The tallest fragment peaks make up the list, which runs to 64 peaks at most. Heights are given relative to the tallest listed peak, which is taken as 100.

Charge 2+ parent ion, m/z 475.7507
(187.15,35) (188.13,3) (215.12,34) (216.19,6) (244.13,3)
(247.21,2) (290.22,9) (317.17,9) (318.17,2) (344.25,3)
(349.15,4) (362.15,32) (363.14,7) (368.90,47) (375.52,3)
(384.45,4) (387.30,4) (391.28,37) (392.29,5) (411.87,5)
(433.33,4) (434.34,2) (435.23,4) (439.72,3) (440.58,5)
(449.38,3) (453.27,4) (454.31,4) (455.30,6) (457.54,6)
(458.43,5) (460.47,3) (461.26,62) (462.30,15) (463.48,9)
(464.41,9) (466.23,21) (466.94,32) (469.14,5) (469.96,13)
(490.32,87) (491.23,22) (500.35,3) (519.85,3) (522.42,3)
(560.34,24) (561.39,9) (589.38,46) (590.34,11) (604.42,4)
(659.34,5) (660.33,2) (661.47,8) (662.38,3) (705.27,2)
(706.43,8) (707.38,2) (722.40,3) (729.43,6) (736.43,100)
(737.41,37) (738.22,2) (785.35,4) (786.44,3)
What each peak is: a2 (187.15) | b2 (215.12) | y2 (290.22) | b3-H2O (344.25) | b3 (362.15) | b3 isotope (363.14) | y6^2 (368.90) | y3 (391.28) | y3 isotope (392.29) | a4 (433.33) | b4 (461.26) | b4 isotope (462.30) | prec-H2O^2 (466.94) | y4 (490.32) | y4 isotope (491.23) | b5 (560.34) | b5 isotope (561.39) | y5 (589.38) | y5 isotope (590.34) | b6 (661.47) | b6 isotope (662.38) | y6 (736.43) | y6 isotope (737.41)
Best hit: DVFVVTDR, probability 0.99
PTMs: none; Elemental formula: C42H67N11O14; Bonds covered: 5 of 7; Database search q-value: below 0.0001; Precursor neutral mass: 949.487 Da; Residues the ladder does not order: D1-V2, D7-R8

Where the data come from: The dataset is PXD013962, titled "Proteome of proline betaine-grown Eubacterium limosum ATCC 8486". Species of origin: Eubacterium limosum. Recorded for this sample: strain: ATCC 8486; material: cells; medium: defined medium with 50 mM proline betaine; treatment: growth substrate proline betaine. Protein cleavage by trypsin. Analysis was carried out on Orbitrap Fusion. Low-resolution MS/MS; allow 0.5 m/z on fragment masses.